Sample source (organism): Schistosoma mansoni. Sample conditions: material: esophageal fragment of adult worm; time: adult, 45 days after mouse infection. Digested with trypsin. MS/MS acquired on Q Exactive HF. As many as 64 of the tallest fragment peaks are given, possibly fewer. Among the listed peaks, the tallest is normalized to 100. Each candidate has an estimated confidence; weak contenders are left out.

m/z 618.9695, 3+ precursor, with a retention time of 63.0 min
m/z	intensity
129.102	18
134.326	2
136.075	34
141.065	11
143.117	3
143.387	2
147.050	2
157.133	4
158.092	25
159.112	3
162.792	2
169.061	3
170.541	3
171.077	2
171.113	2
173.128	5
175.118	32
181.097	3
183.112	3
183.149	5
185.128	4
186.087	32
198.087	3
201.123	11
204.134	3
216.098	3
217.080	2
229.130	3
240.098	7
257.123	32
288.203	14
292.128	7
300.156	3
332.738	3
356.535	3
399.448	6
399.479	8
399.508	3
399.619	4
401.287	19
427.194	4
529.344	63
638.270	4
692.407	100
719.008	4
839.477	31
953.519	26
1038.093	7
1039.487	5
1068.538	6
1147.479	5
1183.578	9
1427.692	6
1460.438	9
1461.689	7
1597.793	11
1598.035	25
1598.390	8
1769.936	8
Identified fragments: 175.12 = y1 +R; 288.20 = y2 +I; 401.29 = y3 +L; 529.34 = y4 +Q; 692.41 = y5 +Y; 839.48 = y6 +F; 953.52 = y7 +N; 1068.54 = y8 +D; 1183.58 = y9 +D; 186.09 = b2 +NA; 257.12 = b3 +A; 169.06 = b2-NH3; 240.10 = b3-NH3; 158.09 = a2; 229.13 = a3; 157.13 = int AL-CO; 173.13 = int LS-CO; 183.11 = int LS-H2O; 185.13 = int AL; 198.09 = int TN-H2O; 201.12 = int LS; 216.10 = int TN; 292.13 = int YQ; 136.08 = Y immonium
Possible identities: {"NAALSTNDDNFYQLIR": "very high, 99%"}
Mods: none
Elemental formula: C80H123N23O28
Calculated mass: 1853.8908 Da
Bond coverage: 11 of 15
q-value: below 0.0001
Precursor neutral mass: 1853.887 Da
Residues the ladder does not order: N1-A2, L4-N7